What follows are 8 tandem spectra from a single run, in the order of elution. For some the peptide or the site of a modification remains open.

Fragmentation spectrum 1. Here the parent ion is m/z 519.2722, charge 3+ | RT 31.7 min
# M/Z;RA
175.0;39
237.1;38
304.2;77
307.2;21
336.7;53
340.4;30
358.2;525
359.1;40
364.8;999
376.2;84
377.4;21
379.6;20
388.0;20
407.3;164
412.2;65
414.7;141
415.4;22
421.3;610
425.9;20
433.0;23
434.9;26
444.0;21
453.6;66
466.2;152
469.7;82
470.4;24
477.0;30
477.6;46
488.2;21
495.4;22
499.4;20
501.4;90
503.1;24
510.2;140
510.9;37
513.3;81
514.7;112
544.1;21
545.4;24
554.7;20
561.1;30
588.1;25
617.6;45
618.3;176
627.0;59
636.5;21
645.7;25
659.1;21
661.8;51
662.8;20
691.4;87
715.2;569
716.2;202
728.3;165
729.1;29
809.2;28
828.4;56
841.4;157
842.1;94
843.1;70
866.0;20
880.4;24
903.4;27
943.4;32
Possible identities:
- [+229.1629]-VHFDLPGQEER (confidence 99%)
Monoisotopic mass: 1554.7993 Da | Peptide ends: one end was not made by the enzyme
Peak assignments:
- 175.0: y1
- 304.2: y2
- 561.1: y4
- 618.3: y5
- 715.2: y6
- 358.2: y6²⁺
- 828.4: y7
- 414.7: y7²⁺
- 943.4: y8
- 466.2: b2
- 728.3: b4
- 364.8: b4²⁺
- 841.4: b5
- 421.3: b5²⁺
- 469.7: b6²⁺
- 627.0: b9²⁺
- 691.4: b10²⁺
- 513.3: precursor-H2O³⁺
- 716.2: y6+i
- 729.1: b4+i

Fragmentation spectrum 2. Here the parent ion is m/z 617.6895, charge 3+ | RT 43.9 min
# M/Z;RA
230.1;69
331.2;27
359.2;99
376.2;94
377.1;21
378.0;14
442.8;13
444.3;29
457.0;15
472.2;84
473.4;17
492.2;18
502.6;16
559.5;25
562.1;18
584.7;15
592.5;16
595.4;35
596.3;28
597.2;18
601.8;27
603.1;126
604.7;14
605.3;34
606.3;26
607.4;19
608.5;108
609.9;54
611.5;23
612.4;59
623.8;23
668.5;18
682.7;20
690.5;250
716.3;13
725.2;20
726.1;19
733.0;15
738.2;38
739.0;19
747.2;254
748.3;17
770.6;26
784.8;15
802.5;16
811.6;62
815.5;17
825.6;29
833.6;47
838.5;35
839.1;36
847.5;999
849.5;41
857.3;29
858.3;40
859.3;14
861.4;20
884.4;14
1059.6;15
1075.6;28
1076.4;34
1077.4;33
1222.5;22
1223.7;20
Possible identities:
- [+229.1629]-EIPVTVVQETQK[+229.1629] plus a sodium ion in place of a proton (+21.982 Da), site not determined (confidence 90%)
Taxon: Homo sapiens
Peak assignments:
- 376.2: y1
- 605.3: y3
- 690.5: y10²⁺
- 747.2: y11²⁺
- 472.2: b2
- 623.8: b9²⁺
- 331.2: a1
- 444.3: a2
- 359.2: b1 or y1-NH3
- 377.1: y1+i
- 473.4: b2+i

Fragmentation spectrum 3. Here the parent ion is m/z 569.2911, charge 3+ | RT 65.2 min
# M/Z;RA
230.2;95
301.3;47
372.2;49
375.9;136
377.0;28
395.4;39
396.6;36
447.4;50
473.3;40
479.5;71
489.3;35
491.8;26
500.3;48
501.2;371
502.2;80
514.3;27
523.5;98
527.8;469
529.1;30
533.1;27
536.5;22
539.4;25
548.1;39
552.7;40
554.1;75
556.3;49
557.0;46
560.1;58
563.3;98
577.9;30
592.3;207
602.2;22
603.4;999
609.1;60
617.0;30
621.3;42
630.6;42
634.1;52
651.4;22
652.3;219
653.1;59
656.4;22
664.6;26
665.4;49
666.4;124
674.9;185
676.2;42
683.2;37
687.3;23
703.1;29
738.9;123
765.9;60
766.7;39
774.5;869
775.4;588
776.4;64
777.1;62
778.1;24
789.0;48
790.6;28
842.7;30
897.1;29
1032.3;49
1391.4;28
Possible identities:
- [+229.1629]-AAEVWMDEFK[+229.1629] + a sodium ion in place of a proton (+21.982 Da) (site open) (confidence 90%)
Taxon: Homo sapiens
Peak assignments:
- 375.9: y1
- 523.5: y2
- 652.3: y3
- 603.4: y7²⁺
- 372.2: b2
- 501.2: b3
- 527.8: b7²⁺
- 592.3: b8²⁺
- 473.3: a3
- 563.3: precursor-H2O³⁺
- 377.0: y1+i
- 502.2: b3+i
- 653.1: y3+i

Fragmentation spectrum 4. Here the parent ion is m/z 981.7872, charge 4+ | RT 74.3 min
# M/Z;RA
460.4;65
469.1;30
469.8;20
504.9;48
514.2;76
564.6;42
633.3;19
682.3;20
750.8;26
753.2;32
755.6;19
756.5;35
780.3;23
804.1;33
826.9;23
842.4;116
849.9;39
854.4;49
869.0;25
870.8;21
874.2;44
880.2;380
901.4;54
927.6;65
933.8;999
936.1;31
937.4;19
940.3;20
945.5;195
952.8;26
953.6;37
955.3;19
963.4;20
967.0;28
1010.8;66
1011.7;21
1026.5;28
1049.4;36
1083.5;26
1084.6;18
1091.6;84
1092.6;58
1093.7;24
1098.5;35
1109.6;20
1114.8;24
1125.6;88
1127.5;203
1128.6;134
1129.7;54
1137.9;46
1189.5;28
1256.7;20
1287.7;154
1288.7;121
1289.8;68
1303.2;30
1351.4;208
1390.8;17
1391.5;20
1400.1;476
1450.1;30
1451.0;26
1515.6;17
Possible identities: unassigned

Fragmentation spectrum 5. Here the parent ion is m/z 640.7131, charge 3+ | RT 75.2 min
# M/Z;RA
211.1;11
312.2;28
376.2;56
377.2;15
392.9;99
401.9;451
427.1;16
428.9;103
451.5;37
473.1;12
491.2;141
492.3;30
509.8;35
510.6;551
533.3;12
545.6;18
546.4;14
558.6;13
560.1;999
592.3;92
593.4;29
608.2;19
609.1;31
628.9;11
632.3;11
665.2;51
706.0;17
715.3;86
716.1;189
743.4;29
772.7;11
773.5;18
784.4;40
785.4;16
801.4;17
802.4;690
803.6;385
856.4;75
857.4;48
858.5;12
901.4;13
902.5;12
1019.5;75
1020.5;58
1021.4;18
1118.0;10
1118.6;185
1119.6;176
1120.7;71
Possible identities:
- [+229.1629]-PLM[+15.9949]GVIYVPLTDK[+229.1629] (confidence 98%)
Monoisotopic mass: 1919.1208 Da | Taxon: Homo sapiens
Peak assignments:
- 376.2: y1
- 491.2: y2
- 592.3: y3
- 802.4: y5
- 401.9: y5²⁺
- 451.5: y6²⁺
- 743.4: b5
- 856.4: b6
- 428.9: b6²⁺
- 1019.5: b7
- 510.6: b7²⁺
- 1118.6: b8
- 560.1: b8²⁺
- 715.3: b11²⁺
- 784.4: y5-H2O
- 392.9: y5-H2O²⁺
- 377.2: y1+i
- 492.3: y2+i
- 593.4: y3+i
- 785.4: y5-H2O+i
- 857.4: b6+i
- 1020.5: b7+i

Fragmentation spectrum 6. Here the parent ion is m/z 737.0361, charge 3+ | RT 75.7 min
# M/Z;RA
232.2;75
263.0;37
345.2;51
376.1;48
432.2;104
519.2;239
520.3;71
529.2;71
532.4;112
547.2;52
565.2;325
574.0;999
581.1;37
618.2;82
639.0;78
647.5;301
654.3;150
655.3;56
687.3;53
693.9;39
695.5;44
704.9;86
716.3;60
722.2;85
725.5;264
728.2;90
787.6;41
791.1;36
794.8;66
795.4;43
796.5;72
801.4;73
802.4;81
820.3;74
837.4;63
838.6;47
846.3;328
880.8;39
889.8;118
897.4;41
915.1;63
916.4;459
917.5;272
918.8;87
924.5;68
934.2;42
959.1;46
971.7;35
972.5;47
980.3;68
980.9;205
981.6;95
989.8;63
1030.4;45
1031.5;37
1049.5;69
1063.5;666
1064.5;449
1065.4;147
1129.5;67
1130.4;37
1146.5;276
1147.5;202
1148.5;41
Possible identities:
- [+229.1629]-PIDVFDFPDNSDVSSIGR (confidence 99%)
Monoisotopic mass: 2208.0902 Da | Taxon: Homo sapiens
Peak assignments:
- 232.2: y2
- 345.2: y3
- 432.2: y4
- 519.2: y5
- 618.2: y6
- 820.3: y8
- 1049.5: y10
- 1146.5: y11
- 574.0: y11²⁺
- 647.5: y12²⁺
- 704.9: y13²⁺
- 654.3: b4
- 801.4: b5
- 916.4: b6
- 1063.5: b7
- 532.4: b7²⁺
- 796.5: b12²⁺
- 846.3: b13²⁺
- 889.8: b14²⁺
- 716.3: y7-NH3
- 802.4: y8-H2O
- 1129.5: y11-NH3
- 565.2: y11-H2O²⁺ or y11-NH3²⁺
- 980.9: b16-H2O²⁺ or b16-NH3²⁺
- 520.3: y5+i
- 655.3: b4+i
- 917.5: b6+i
- 1064.5: b7+i
- 1130.4: y11-NH3+i
- 1147.5: y11+i

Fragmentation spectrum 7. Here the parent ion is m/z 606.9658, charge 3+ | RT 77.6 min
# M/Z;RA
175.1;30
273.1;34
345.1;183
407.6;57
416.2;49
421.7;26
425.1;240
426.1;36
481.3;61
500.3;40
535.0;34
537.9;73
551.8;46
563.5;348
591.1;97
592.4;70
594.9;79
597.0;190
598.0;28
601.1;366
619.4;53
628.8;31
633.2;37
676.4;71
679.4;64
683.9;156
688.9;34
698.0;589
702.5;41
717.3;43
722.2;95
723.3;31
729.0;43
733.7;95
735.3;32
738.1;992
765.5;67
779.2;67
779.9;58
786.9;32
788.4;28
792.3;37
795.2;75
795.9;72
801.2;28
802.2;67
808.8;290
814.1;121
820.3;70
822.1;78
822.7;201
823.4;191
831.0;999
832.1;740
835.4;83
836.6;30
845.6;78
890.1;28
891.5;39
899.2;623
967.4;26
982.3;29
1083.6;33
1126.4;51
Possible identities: unassigned

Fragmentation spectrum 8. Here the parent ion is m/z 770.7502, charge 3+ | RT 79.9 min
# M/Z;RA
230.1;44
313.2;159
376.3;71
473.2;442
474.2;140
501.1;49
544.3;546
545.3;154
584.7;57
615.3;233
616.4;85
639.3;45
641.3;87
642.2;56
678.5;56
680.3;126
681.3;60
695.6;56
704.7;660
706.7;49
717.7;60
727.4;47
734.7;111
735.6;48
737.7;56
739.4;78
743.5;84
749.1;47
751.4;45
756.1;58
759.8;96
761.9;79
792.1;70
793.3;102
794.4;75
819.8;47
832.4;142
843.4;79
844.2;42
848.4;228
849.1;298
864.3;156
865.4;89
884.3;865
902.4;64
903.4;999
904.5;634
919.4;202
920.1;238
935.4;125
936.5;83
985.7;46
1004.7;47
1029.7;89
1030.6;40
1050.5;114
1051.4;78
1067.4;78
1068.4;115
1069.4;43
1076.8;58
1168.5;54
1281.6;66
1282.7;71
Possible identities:
- [+229.1629]-ESDTGLAPPALWDLAAD[-18.0106]K[+229.1629] (confidence 90%)
Monoisotopic mass: 2309.2309 Da | Taxon: Homo sapiens
Peak assignments:
- 376.3: y1
- 473.2: y2
- 544.3: y3
- 615.3: y4
- 843.4: y6
- 704.7: y11²⁺
- 832.4: b6
- 903.4: b7
- 1168.5: b10
- 584.7: b10²⁺
- 1281.6: b11
- 641.3: b11²⁺
- 734.7: b12²⁺
- 848.4: b14²⁺
- 884.3: b15²⁺
- 919.4: b16²⁺
- 474.2: y2+i
- 545.3: y3+i
- 616.4: y4+i
- 844.2: y6+i
- 904.5: b7+i

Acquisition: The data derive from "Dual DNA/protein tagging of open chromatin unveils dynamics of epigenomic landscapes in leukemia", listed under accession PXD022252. Sample: Homo sapiens. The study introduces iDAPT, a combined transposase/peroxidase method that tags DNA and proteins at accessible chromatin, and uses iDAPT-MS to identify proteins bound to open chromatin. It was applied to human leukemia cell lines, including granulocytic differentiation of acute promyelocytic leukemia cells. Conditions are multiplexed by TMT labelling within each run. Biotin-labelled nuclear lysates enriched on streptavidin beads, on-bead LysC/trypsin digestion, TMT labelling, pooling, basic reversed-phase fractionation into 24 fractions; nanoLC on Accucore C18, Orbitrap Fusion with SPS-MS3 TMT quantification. Sample details: material: nuclear lysate; extract: streptavidin enrichment of biotin-tagged chromatin proteins. The protease used was trypsin. Fragmentation: CID; instrument: LTQ Orbitrap. The fragment scans are low resolution (about ±0.5 m/z).